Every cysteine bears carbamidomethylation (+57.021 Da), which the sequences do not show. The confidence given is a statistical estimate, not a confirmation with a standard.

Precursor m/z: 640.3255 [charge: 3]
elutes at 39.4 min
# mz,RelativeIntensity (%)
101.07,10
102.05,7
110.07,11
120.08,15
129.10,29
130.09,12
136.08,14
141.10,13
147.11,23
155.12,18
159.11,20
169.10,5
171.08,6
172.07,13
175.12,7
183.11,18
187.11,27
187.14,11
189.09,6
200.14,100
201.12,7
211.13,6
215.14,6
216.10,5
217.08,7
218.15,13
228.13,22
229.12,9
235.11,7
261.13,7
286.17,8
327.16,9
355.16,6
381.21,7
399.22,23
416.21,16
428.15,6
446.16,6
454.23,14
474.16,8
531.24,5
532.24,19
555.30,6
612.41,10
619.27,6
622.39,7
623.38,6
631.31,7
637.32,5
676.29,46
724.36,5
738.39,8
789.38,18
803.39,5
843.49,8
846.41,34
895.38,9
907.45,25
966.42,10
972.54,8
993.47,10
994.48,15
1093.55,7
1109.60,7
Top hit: NISGTSSYHEALEAQLAK [fairly high, 90%]
Theoretical neutral mass: 1917.9432 Da
Precursor error: +6.0 ppm
Matched intensity: 37%
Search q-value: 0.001
Observed mass: 1917.955 Da
Annotation: 101.07 -> imm. Q | 102.05 -> imm. E | 110.07 -> imm. H | 129.10 -> y1-H2O | 130.09 -> y1-NH3 | 136.08 -> imm. Y | 147.11 -> y1 | 200.14 -> a2 | 201.12 -> y2-NH3 | 218.15 -> y2 | 228.13 -> b2 | 355.16 -> b4-NH3 | 555.30 -> y10^2 | 843.49 -> y8 | 846.41 -> y16^2 | 972.54 -> y9 | 1109.60 -> y10

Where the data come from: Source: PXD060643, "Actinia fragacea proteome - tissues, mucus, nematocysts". The sample analysed here came from Actinia fragacea. SDT lysis with sonication (tissues homogenised), FASP with trypsin digestion, C18 desalting; nano-LC-MS/MS on PepMap C18 column, Q Exactive HF, positive mode, data-dependent top-15 acquisition. Recorded for this sample: material: nematocysts; extract: SDT buffer protein extract, trypsin digest. Protein digestion was performed with trypsin. Tandem mass spectra were obtained on Q Exactive HF.